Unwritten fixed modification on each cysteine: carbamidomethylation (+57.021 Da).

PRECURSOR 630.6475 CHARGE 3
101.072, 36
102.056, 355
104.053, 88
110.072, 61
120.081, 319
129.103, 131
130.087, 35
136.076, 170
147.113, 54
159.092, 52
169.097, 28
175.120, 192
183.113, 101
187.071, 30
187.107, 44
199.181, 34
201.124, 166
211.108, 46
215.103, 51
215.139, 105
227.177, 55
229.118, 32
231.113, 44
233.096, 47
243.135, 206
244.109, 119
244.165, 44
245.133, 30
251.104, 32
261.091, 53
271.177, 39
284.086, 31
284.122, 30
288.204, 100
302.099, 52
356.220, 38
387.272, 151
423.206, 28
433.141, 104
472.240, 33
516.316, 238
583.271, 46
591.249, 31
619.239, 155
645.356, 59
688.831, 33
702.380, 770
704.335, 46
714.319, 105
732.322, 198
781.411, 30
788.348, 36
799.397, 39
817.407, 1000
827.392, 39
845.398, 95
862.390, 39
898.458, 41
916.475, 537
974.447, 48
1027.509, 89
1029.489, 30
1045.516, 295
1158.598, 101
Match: MEGDSVLLEVDGEEVLR, high
Modified residues: none
Molecular formula: C79H132N20O31S
Intensity explained: 79%
Backbone bonds with an ion: 13 of 16
Protein's organism: Homo sapiens
Neutral mass: 1888.921 Da
Interpreted peaks: [(102.056, "immonium E"), (104.053, "immonium M"), (169.097, "int(SV-18)"), (175.120, "y1"), (187.071, "int(EG)"), (187.107, "int(SV)"), (199.181, "int(LL-28)"), (201.124, "int(EV-28)"), (211.108, "int(EV-18)"), (215.103, "int(VD)"), (215.139, "int(LE-28)"), (227.177, "int(LL)"), (229.118, "int(EV)"), (233.096, "a2"), (243.135, "int(LE)"), (261.091, "b2"), (271.177, "y2-17"), (284.086, "int(EGD-18)"), (288.204, "y2"), (302.099, "int(EGD)"), (356.220, "int(LLE)"), (387.272, "y3"), (433.141, "b4"), (516.316, "y4"), (591.249, "a6"), (619.239, "b6"), (645.356, "y5"), (702.380, "y6"), (714.319, "b7-18"), (732.322, "b7"), (799.397, "y7-18"), (817.407, "y7"), (827.392, "b8-18"), (845.398, "b8"), (898.458, "y8-18"), (916.475, "y8"), (974.447, "b9"), (1027.509, "y9-18"), (1045.516, "y9"), (1158.598, "y10")]

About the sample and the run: Organism(s): Homo sapiens. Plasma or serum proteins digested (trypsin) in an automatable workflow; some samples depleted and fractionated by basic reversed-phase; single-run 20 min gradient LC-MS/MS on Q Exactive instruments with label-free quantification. Sample details: material: serum. The protease here was trypsin. The experiment used HCD for fragmentation.